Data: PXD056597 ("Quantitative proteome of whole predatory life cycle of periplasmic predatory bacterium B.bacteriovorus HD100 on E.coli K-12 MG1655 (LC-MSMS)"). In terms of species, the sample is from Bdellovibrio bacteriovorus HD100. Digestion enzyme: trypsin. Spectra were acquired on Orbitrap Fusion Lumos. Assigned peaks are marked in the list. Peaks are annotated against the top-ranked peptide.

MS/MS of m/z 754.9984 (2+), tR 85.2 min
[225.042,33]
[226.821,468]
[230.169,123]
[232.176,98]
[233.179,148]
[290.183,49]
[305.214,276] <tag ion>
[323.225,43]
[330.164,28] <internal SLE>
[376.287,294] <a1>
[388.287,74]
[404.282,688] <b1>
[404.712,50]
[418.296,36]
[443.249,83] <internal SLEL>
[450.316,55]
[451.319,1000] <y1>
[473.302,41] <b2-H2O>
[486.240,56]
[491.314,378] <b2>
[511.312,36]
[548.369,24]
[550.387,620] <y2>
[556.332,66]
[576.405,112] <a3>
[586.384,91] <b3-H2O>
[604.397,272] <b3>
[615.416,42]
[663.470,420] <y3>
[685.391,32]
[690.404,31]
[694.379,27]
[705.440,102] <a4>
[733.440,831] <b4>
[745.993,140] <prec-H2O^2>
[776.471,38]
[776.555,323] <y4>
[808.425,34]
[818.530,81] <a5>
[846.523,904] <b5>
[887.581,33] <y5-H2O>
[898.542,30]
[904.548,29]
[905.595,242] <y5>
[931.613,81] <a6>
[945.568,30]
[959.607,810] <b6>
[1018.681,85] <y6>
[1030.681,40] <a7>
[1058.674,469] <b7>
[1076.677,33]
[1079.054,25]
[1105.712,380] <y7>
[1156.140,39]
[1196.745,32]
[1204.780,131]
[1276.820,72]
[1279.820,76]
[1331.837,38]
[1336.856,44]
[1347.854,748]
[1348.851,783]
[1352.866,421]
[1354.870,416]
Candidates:
* (tmtpro)-VSLELLVK(tmtpro) (0.65)
* (tmtpro)-VSLELIVK(tmtpro) (0.30)
The sequence fits with Ile and with Leu.
Measured neutral mass: 1507.982 Da